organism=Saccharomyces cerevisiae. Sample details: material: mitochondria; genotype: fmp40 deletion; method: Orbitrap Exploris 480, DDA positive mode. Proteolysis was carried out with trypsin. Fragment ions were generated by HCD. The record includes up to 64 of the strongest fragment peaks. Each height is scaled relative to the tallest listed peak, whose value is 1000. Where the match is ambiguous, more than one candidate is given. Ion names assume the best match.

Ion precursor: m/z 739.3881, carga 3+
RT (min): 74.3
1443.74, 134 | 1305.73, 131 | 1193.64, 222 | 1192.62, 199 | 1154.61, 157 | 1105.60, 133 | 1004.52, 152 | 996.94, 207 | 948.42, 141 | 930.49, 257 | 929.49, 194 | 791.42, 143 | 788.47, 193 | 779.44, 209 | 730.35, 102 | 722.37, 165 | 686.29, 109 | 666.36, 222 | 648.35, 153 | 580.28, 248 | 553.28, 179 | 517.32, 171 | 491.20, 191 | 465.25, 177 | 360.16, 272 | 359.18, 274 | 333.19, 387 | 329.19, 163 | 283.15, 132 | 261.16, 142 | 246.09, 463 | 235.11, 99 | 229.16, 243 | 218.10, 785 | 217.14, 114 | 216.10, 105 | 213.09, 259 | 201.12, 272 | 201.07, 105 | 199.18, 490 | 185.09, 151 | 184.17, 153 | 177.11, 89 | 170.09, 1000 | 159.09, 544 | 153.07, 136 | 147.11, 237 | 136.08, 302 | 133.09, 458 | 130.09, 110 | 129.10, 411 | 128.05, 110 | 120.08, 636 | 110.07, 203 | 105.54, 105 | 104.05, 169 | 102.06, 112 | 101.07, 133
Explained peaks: imm Q (101.07); imm E (102.06); imm M (104.05); imm H (110.07); y1-H2O+ (129.10); y1-NH3+ (130.09); y1+ (147.11); imm W (159.09); a2+ (218.10); b2+ (246.09); internal LSQ (329.19); y2+ (333.19); b3+ (359.18); y4+ (517.32); y7+ (788.47); y17++ (929.49); y10+ (1105.60); y11+ (1192.62)
Leading candidate: NMLSQISHISTSEGTLALWK
Estimated confidence: 0.90
Elemental formula: C97H158N26O31S; Precursor mass error: +5.3 ppm; Explained intensity: 36%; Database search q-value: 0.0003; Protein match: Mitochondrial RNA-splicing protein MRS3 (MRS3, P10566); Order taken from the database: N1-M2, S4-I9, T11-E13, G14-L16, A17-L18